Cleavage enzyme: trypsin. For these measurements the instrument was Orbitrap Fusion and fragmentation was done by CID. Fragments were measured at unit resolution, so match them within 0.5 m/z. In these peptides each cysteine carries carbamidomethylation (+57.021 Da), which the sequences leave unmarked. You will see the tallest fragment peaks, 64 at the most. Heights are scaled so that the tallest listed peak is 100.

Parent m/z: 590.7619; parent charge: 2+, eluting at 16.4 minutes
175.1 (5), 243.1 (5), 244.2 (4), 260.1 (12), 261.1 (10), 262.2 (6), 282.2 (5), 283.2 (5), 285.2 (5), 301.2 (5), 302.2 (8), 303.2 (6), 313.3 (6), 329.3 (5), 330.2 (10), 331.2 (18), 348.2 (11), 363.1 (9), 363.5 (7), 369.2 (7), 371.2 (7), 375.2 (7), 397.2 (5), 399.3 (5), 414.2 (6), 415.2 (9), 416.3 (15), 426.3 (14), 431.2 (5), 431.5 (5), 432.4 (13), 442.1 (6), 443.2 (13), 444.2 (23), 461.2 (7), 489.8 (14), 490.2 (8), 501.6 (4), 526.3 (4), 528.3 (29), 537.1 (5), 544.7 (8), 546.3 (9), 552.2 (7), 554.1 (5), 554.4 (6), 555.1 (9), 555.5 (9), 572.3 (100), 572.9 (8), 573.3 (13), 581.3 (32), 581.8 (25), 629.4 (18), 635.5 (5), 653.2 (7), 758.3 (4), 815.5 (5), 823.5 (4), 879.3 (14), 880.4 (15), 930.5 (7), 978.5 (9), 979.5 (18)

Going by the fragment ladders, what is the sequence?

The precursor sits at m/z 590.7619 with charge 2+, so the neutral mass is 1179.509 Da.

y series, reading in from the C-terminus, initial value water plus a proton (19.018):
y1 175.1: +156.1 = R
y3 431.2: +256.1 = perhaps K/Q + K/Q
y4 528.3: +97.1 = P
y5 629.4: +101.1 = T
y6 758.3: +128.9 = E
y7 815.5: +57.2 = G
y8 930.5: +115.0 = D
What is left from the last y ion to MH+: 250.0 = a gap, perhaps H + L/I, or S + Y

The b series goes from the N-terminus, and its starting value is a proton (1.007):
b 552.2: +551.2 = a gap that this step does not resolve
b 653.2: +101.0 = T

So far the sequence reads [250.0]DGETP[256.1]R, with masses in place of the unread parts.

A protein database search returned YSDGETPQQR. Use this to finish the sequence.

YS accounts for the 250.0 gap (calc. 250.095).
QQ accounts for the 256.1 gap (calc. 256.117).
The peptide's calculated mass is 1179.516 Da.

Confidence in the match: 99%
Fragment annotation:
mz,ion
175.1,y1+
431.2,y3+
528.3,y4+
629.4,y5+
758.3,y6+
815.5,y7+
930.5,y8+
552.2,b5+
653.2,b6+
285.2,y2-H2O+
414.2,y3-NH3+
348.2,b3-H2O+
581.3,prec-H2O++